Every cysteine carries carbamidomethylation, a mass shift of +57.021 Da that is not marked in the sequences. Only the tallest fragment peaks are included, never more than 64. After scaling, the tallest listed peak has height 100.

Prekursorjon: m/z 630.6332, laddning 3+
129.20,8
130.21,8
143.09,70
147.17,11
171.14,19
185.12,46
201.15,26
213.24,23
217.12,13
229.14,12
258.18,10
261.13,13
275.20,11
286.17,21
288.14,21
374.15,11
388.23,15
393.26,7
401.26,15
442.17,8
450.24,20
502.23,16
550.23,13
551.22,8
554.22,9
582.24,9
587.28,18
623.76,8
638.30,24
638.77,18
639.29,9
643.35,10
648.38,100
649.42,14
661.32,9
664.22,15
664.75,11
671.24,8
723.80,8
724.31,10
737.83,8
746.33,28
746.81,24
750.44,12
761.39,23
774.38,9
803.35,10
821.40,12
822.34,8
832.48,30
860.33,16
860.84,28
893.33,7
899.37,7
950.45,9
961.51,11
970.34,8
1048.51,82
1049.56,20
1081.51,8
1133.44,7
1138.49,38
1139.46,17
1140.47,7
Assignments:
ion	m/z
y1 +K	147.17
y3 +FV	393.26
y4 +G	450.24
y5 +H	587.28
y6 +Y	750.44
y7 +A	821.40
y8 +E	950.45
y9 +M	1081.51
y10 +G	1138.49
y11^2+ +H	638.30
y13^2+ +SE	746.33
y15^2+ +DI	860.84
b2 +GL	171.14
b3 +D	286.17
b11	1140.47
b16^3+	582.24
y2-NH3	229.14
b12-H2O^2+	643.35
a2	143.09
a3	258.18
a7	724.31
y7-H2O or y14^2+	803.35
y7 isotope	822.34
y10 isotope	1139.46
Possible identities: {"GLDISEHGMEAYHGFVK": "99%"}
Formula: C84H124N22O26S | Share of listed intensity explained: 37% | Bond coverage: 13 of 16 | Source protein: Ammonium transporter (Tery_4477, Q10WB0) | Protein positions: 457-473 | Protein's organism: Trichodesmium erythraeum | Stretches of unproven order: G1-L2, S5-E6, F15-V16

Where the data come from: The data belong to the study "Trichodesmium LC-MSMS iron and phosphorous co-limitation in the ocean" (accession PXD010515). This one is from Trichodesmium erythraeum IMS101. Sample details: strain: IMS101. Protease for the digest: trypsin. Run on Orbitrap Fusion. The fragment scans are low resolution (about ±0.5 m/z).